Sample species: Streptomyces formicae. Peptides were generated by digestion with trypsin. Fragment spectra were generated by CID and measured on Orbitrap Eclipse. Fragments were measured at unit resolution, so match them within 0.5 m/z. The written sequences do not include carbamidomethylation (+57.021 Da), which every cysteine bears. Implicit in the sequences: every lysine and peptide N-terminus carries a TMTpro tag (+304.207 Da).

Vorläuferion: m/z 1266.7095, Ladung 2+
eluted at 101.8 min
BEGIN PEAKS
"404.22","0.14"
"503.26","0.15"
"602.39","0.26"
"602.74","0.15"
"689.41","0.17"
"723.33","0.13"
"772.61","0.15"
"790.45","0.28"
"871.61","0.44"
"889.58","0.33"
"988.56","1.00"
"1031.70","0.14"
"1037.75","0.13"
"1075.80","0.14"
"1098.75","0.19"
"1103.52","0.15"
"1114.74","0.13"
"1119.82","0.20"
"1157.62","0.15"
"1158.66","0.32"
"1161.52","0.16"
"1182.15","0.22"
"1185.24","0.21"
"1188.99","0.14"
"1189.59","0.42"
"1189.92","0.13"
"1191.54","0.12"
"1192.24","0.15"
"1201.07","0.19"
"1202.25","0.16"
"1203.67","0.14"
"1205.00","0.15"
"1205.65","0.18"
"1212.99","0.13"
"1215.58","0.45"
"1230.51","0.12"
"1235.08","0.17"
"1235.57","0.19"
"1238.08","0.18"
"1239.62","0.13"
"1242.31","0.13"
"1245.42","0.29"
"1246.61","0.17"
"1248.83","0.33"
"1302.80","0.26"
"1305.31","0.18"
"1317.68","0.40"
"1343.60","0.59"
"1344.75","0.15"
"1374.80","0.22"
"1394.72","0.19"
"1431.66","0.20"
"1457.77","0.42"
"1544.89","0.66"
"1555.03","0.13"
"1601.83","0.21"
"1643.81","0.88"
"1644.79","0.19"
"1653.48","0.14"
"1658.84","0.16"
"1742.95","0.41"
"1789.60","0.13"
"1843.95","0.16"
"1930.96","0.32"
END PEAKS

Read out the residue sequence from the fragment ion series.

The uncharged mass of the precursor at m/z 1266.7095 (2+) is 2531.404 Da.

y ions: C-terminus first, starting mass water plus a proton (19.018):
y? 988.56: +969.54 = a gap, left open
y? 1158.66: +170.10 = a gap that fits A + V, or G + L/I (order open)
y? 1215.58: +56.92 = G
y? 1343.60: +128.02 = a gap that fits Q, or A + G (order open)
y? 1457.77: +114.17 = N
y? 1643.81: +186.04 = W
y? 1742.95: +99.14 = V
y? 1843.95: +101.00 = T
y? 1930.96: +87.01 = S
Going from the last y ion to the whole peptide (MH+): 601.45 = a gap that fits C(+57.02) + H, after taking off the terminal +304.21 (order open)

Reading the b ions from the N-terminus, with a proton (1.007) as the start:
b1 404.22: +403.21 = V with the terminal +304.21
b2 503.26: +99.04 = V
b3 602.39: +99.13 = V
b4 689.41: +87.02 = S
b5 790.45: +101.04 = T
b6 889.58: +99.13 = V
b8 1189.59: +300.01 = a gap that fits H + Y, or N + W (order open)
b? 1317.68: +128.09 = a gap that fits Q, or A + G (order open)
b? 1374.80: +57.12 = G
b? 1431.66: +56.86 = G
b? 1544.89: +113.23 = L/I
b? 1601.83: +56.94 = G
b? 1658.84: +57.01 = G
Remaining mass between the last b ion and MH+ - H2O: 855.56 = a gap, left open

Putting the steps together: VVVSTVWN<128.09>GGLGG<855.56>. This is not a full sequence. L is written for L/I.

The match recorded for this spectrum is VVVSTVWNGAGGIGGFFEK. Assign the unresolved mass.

GA accounts for the 128.09 gap (calc. 128.059).
FFEK(+304.21) accounts for the 855.56 gap (calc. 855.482).
Its calculated mass is 2531.403 Da, and the precursor gives 2531.404.

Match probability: 0.99
Assignments:
988.56 → y6
1158.66 → y8
1215.58 → y9
1343.60 → y11
1457.77 → y12
1643.81 → y13
1742.95 → y14
1843.95 → y15
1930.96 → y16
404.22 → b1
503.26 → b2
602.39 → b3
689.41 → b4
790.45 → b5
889.58 → b6
1189.59 → b8
1317.68 → b10
1374.80 → b11
1431.66 → b12
1544.89 → b13
1601.83 → b14
1658.84 → b15
871.61 → b6-H2O
1344.75 → y11 isotope
1644.79 → y13 isotope